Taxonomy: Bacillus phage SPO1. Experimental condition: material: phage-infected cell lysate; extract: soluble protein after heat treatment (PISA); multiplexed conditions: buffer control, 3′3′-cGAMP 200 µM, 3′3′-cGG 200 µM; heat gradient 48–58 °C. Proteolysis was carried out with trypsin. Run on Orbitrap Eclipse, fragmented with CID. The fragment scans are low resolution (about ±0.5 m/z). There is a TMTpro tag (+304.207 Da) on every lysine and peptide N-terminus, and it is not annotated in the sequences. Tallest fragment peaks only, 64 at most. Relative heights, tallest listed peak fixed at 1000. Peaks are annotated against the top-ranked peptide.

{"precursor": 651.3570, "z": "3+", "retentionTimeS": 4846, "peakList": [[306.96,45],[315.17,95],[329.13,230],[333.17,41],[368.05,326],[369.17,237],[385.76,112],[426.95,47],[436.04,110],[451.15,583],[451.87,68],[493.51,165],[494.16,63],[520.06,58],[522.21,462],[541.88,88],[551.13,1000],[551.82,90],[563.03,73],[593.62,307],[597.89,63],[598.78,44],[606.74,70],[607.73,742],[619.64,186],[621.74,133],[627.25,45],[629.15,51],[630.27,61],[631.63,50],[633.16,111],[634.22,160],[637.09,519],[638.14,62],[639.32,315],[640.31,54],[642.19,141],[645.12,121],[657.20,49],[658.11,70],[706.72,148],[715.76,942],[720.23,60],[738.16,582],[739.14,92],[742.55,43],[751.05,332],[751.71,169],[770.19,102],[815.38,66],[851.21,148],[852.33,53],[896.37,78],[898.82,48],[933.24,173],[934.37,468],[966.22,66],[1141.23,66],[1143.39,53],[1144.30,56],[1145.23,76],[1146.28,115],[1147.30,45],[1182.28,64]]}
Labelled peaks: 451.15 y1 | 522.21 y2 | 637.09 y3 | 738.16 y4 | 851.21 y5 | 966.22 y6 | 1182.28 y8 | 520.06 b2 | 657.20 b3 | 329.13 b3^2 | 770.19 b4 | 385.76 b4^2 | 436.04 b5^2 | 493.51 b6^2 | 551.13 b7^2 | 607.73 b8^2 | 658.11 b9^2 | 715.76 b10^2 | 751.05 b11^2 | 720.23 y4-18 | 706.72 b10-18^2 | 629.15 a3 | 645.12 prec-18^3 | 638.14 y3 M+1 | 739.14 y4 M+1 | 852.33 y5 M+1
Ranked matches:
- NTHLTDDLTDAK - almost certain
Error: -0.8 ppm | Explained intensity: 61% | Protein match: Gp2.8 (2.8, B6V2M8) | Protein positions: 18-29 | Species: Bacillus phage